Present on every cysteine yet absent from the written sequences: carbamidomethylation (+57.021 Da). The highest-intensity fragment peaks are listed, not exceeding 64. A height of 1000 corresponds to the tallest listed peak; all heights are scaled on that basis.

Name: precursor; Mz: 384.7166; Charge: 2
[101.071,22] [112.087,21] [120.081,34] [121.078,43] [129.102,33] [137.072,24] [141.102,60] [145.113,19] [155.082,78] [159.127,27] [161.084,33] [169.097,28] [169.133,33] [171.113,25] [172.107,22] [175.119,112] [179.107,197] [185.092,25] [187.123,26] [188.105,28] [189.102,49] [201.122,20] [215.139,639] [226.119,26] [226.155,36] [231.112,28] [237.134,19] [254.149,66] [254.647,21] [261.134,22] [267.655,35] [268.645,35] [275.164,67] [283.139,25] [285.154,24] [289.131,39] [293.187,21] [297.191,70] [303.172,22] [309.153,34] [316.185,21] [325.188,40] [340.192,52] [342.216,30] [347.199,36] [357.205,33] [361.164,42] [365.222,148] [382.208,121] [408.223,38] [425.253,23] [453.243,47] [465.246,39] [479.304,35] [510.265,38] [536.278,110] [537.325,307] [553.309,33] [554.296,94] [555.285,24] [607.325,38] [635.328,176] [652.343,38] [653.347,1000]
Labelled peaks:
immonium Q 101.071
a2 141.102
b2 169.097
y2 215.139
b3 226.119
int(PGV) 254.149
int(GVQ) 285.154
a4 297.191
y3 316.185
b4 325.188
int(PGVQ) 382.208
a5 425.253
b5 453.243
b6-H2O 536.278
b6 554.296
Interpretation: APGVQTPV
Certainty: 95%
Theoretical neutral mass: 767.4178 Da; Precursor mass error: +1.2 ppm; Explained intensity: 29%; Cleavages seen: 5 of 7; Neutral mass: 767.419 Da; Order not shown by the fragments: A1-P2, P7-V8

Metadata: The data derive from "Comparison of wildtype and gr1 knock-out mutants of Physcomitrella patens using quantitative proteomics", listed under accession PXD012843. Organism: Physcomitrium patens. The sample: material: protonema; treatment: high light; time: 1 h; mixed genotypes: wild type background (plastid roGFP2 sensor line) and gr1 knockout. Proteolysis was carried out with trypsin. Acquired on Q Exactive with HCD.